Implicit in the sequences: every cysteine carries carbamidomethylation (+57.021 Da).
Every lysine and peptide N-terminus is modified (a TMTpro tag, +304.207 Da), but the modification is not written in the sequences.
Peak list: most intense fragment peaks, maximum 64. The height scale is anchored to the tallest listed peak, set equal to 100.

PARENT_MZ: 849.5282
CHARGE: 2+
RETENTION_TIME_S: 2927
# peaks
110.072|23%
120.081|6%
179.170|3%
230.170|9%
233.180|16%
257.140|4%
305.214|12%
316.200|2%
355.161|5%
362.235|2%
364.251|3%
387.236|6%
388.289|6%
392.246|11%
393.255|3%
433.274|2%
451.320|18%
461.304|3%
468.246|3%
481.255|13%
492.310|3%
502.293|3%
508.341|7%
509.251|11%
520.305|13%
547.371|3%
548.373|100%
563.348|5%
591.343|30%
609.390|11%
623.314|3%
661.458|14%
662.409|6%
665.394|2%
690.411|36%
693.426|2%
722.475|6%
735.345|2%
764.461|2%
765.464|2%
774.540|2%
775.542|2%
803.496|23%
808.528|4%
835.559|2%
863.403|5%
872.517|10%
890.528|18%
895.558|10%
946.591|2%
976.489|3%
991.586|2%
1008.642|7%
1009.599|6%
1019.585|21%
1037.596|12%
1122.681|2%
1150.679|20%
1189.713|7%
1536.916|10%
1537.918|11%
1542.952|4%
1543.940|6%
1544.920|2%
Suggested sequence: SQAVLSFLPK
Probability: 99%
Modifications: only the fixed ones; Theoretical neutral mass: 1697.0373 Da; Backbone bonds with an ion: 9 of 9; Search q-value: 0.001; Source protein: Exosome complex exonuclease RRP44 (DIS3, Q9Y2L1); Location: 445-454; Order taken from the database: none
Fragment annotation: imm(F) (120.081), whole tag (305.214), a1 (364.251), b1 (392.246), y1 (451.320), a2 (492.310), b2-H2O (502.293), b2 (520.305), y2 (548.373), a3 (563.348), b3 (591.343), y3 (661.458), b4 (690.411), b5 (803.496), y4 (808.528), b6-H2O (872.517), b6 (890.528), y5 (895.558), y6 (1008.642), a7 (1009.599), b7-H2O (1019.585), b7 (1037.596), a8 (1122.681), b8 (1150.679)

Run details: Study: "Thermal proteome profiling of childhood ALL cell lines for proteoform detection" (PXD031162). Organism: Homo sapiens. Recorded for this sample: material: cells; health: childhood B cell precursor acute lymphoblastic leukemia; extract: soluble protein after heat treatment; fraction: 56. The protease used was trypsin. Peptides were fragmented with HCD and the spectra were recorded on Q Exactive HF.